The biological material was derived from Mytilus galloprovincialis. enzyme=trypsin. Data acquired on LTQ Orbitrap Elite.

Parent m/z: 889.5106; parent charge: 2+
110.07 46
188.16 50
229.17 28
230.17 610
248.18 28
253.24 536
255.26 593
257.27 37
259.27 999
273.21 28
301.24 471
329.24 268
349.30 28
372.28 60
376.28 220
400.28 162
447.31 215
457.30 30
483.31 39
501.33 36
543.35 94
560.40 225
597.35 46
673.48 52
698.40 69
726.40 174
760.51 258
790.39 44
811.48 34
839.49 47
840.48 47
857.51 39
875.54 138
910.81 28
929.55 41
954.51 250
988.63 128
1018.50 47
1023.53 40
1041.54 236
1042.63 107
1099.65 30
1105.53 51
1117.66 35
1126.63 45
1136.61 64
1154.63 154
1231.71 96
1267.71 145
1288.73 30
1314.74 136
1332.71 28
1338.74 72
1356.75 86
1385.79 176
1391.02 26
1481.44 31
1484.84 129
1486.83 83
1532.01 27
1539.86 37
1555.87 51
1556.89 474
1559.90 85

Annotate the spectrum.
230.17 -> intact tag; 301.24 -> a1; 329.24 -> b1; 372.28 -> a2; 376.28 -> y1; 400.28 -> b2; 447.31 -> y2; 483.31 -> b3-64; 560.40 -> y3; 597.35 -> b4-64; 673.48 -> y4; 726.40 -> b5-64; 760.51 -> y5; 790.39 -> b5; 839.49 -> b6-64; 857.51 -> p-64^2; 875.54 -> y6; 954.51 -> b7-64; 988.63 -> y7; 1018.50 -> b7; 1041.54 -> b8-64; 1099.65 -> y8-18; 1105.53 -> b8; 1117.66 -> y8; 1154.63 -> b9-64; 1231.71 -> y9; 1267.71 -> b10-64; 1314.74 -> y10-64; 1338.74 -> b11-64; 1385.79 -> y11-64

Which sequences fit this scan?
(+229.16)-VAM(+15.99)NELDSILAK(+229.16)
Confidence: 99%
Other contenders: none